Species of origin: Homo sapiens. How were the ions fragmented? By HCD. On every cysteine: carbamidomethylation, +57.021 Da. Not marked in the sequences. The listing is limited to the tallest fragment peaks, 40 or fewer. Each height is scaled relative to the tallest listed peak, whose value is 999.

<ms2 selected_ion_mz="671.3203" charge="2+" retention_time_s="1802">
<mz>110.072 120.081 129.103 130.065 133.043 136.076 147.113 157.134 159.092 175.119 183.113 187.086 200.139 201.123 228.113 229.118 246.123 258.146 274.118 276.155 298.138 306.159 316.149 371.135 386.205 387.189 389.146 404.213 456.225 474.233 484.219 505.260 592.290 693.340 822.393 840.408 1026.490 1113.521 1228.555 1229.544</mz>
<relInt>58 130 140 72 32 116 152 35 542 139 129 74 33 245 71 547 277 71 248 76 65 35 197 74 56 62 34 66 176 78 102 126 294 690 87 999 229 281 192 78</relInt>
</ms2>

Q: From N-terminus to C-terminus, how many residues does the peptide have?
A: Its length is 11 residues.

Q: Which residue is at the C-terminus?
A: Lysine (K)

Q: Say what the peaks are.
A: 147.113 = y1 +K, 276.155 = y2 +E, 404.213 = y3 +Q, 505.260 = y4 +T, 592.290 = y5 +S, 693.340 = y6 +T, 840.408 = y7 +F, 1026.490 = y8 +W, 1113.521 = y9 +S, 1228.555 = y10 +D, 229.118 = b2 +LD, 316.149 = b3 +S, 129.103 = y1-H2O, 258.146 = y2-H2O, 386.205 = y3-H2O, 387.189 = y3-NH3, 822.393 = y7-H2O, 298.138 = b3-H2O, 484.219 = b4-H2O, 201.123 = a2, 246.123 = int. SW-CO, 274.118 = int. SW, 371.135 = int. DSW-H2O, 389.146 = int. DSW, 120.081 = imm F, 159.092 = imm W

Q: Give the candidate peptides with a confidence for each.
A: LDSWFTSTQEK (very strong, 99%)

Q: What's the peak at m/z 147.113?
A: For m/z 147.113, the assignment is y1: the last residue (K), charge 1+.

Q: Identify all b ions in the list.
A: b2 and b3.

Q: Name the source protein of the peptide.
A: Protein jagunal homolog 1 (JAGN1, Q8N5M9), residues 170 to 180.